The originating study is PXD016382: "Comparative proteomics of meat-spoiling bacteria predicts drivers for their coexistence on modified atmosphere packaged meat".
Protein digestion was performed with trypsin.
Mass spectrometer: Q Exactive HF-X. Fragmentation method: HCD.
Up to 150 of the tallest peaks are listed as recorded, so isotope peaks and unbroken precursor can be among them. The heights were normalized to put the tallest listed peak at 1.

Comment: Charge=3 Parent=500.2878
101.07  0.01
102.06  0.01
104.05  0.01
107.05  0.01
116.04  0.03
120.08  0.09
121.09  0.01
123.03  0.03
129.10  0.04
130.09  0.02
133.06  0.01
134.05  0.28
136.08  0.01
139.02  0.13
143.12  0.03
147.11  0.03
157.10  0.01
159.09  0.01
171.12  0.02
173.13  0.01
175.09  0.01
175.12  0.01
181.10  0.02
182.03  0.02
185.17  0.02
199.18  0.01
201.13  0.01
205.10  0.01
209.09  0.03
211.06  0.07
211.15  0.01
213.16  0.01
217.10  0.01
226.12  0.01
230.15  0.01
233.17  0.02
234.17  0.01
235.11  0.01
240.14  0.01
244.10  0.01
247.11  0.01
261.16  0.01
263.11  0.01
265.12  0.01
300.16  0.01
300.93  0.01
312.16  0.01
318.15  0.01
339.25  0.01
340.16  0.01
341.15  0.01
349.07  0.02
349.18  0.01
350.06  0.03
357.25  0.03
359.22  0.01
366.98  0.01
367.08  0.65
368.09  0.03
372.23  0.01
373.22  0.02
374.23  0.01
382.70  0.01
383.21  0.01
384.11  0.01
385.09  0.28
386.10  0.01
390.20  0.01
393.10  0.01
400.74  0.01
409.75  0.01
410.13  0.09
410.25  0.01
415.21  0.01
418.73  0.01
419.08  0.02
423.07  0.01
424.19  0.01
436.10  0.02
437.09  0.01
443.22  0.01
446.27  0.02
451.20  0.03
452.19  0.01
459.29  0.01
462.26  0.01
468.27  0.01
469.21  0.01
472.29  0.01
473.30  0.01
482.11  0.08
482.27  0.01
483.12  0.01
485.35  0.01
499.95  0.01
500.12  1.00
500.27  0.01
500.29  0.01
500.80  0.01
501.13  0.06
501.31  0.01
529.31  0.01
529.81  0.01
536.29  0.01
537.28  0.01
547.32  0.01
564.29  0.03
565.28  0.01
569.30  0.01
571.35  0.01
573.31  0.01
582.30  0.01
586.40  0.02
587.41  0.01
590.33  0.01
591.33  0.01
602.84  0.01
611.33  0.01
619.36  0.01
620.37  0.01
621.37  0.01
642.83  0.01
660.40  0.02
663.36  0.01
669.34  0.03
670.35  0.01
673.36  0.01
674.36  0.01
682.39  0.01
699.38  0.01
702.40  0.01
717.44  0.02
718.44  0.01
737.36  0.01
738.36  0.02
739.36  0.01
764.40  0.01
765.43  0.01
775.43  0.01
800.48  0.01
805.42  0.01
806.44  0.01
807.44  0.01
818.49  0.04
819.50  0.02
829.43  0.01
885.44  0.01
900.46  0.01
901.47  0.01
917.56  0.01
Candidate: QPDQIVTMTKPLK (confidence 90%)
Calculated mass: 1497.8225 Da
Precursor error: +12.7 ppm
Matched intensity: 11%
Taxon: Leuconostoc gasicomitatum
Observed mass: 1497.842 Da
Order taken from the database: Q1-P2, P11-L12
Fragment annotation: y1 147.11, y3 357.25, y4 485.35, y5 586.40, y6 717.44, y6^2 359.22, y7 818.49, y7^2 409.75, y8 917.56, y8^2 459.29, b2 226.12, b3 341.15, b4 469.21, b5 582.30, y1-18 129.10, y1-17 130.09, y3-18 339.25, y7-18 800.48, y7-18^2 400.74, y10-17^2 571.35, b2-17 209.09, b4-18 451.20, b4-17 452.19, b5-18 564.29, b5-17 565.28, b6-18 663.36, b7-18 764.40, b11-18^2 611.33, a1 101.07, M immonium 104.05, y7^2 isotope 410.25, y5 isotope 587.41, y6 isotope 718.44, y7 isotope 819.50
Another precursor seems to contribute: VAM(ox)LSFSTK, charge 2, m/z 500.27; its peaks: b2 171.12, b3 318.15, y4 482.27, y5 569.30, y6 682.39, y7 829.43, y8 900.46